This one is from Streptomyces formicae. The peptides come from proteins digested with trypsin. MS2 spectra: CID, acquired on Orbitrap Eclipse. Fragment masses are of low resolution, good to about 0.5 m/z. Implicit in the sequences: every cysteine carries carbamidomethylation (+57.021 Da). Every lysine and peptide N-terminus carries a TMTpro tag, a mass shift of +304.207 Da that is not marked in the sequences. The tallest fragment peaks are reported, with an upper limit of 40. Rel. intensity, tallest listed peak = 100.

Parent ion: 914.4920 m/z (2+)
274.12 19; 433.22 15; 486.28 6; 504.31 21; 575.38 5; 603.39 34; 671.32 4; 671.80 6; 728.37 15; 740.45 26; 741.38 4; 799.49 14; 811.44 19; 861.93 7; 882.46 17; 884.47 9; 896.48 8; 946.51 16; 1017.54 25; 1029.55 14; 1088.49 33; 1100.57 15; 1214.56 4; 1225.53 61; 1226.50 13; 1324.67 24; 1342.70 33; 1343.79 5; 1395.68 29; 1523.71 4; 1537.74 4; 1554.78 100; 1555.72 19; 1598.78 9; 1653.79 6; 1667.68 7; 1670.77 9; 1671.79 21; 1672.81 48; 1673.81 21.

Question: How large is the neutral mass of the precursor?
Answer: M = (m/z − 1.00728) × 2 = 1826.969 Da.

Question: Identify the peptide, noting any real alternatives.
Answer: QAVHAAFAGGQPDVR
Reliability: near certain

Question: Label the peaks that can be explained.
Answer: 1554.78 b13, 1225.53 y12, 603.39 b3, 1088.49 y11, 1342.70 b11, 1395.68 y14, 740.45 b4, 1017.54 y10, 1324.67 y13, 504.31 b2, 274.12 y2, 811.44 b5, 1555.72 b13 iso1, 882.46 b6, 946.51 y9, 1100.57 b8, 433.22 b1, 728.37 y7, 799.49 y8, 1029.55 b7, 1226.50 y12 iso1, 1653.79 b14, 671.80 b11(2+), 1343.79 b11 iso1, 575.38 a3, 1537.74 b13-NH3, 741.38 b4 iso1, 1214.56 b10, 671.32 y6

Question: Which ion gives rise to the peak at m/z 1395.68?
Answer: The ion at m/z 1395.68 is y14, corresponding to the last 14 residues (AVHAAFAGGQPDVR), charge 1+.

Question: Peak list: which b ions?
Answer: b1, b2, b3, b4, b5, b6, b7, b8, b10, b11, b13 and b14.

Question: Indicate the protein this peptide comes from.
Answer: Putative serine protease (KY5_1493, A0A291Q463), residues 556 to 570.

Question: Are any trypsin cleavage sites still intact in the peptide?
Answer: Missed cleavages: none.